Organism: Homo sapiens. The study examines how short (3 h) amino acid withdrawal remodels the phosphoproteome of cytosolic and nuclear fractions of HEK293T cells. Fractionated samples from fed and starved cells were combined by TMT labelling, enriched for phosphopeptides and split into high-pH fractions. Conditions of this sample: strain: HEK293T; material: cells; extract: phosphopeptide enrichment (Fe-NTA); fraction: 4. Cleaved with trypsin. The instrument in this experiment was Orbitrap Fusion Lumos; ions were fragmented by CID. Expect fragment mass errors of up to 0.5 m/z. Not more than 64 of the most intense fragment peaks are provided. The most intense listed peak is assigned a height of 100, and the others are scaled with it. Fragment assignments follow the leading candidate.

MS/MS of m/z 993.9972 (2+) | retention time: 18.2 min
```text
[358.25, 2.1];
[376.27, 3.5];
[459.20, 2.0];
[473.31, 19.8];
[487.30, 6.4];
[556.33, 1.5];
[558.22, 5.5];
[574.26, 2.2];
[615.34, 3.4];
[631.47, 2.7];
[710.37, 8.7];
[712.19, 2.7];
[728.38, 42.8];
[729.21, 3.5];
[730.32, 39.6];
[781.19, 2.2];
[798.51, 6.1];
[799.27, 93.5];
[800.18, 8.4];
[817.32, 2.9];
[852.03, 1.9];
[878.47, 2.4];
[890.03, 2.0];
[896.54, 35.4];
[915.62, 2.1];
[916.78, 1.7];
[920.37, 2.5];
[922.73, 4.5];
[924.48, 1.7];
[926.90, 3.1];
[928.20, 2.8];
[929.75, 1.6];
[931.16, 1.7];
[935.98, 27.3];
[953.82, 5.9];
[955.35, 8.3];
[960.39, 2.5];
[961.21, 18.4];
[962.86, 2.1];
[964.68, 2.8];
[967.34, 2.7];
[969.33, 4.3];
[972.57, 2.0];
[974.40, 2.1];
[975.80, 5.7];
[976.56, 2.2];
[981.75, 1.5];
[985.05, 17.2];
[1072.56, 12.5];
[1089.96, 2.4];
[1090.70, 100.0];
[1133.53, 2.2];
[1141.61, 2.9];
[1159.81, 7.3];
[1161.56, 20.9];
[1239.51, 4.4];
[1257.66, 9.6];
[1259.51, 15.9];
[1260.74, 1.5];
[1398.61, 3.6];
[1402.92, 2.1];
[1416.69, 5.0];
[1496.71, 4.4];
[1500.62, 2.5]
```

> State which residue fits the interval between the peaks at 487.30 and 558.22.
The match is alanine (A): gap 70.92, residue mass 71.04.

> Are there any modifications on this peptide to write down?
Yes - a TMT 6/10/11-plex tag on the N-terminus, phosphorylation on S6 and a TMT 6/10/11-plex tag on K15.

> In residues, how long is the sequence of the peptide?
It has 15 residues.

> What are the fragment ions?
{"376.27": "y1", "473.31": "y2", "574.26": "y3", "631.47": "y4", "728.38": "y5", "896.54": "y7", "1090.70": "y9", "1257.66": "y10", "1500.62": "y13", "487.30": "b2", "558.22": "b3", "615.34": "b4", "730.32": "b5", "1259.51": "b10", "556.33": "y3-H2O", "710.37": "y5-H2O", "878.47": "y7-H2O", "1072.56": "y9-H2O", "799.27": "b6-H3PO4", "1161.56": "b10-H3PO4", "1416.69": "b13-H3PO4", "1496.71": "b13-H2O", "459.20": "a2", "985.05": "precursor-H2O 2+", "729.21": "y5 13C", "800.18": "b6-H3PO4 13C"}

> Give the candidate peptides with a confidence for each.
[+229.1629]-QEAGDS[+79.9663]PPPAPGTPK[+229.1629]
Confidence: firm, 98%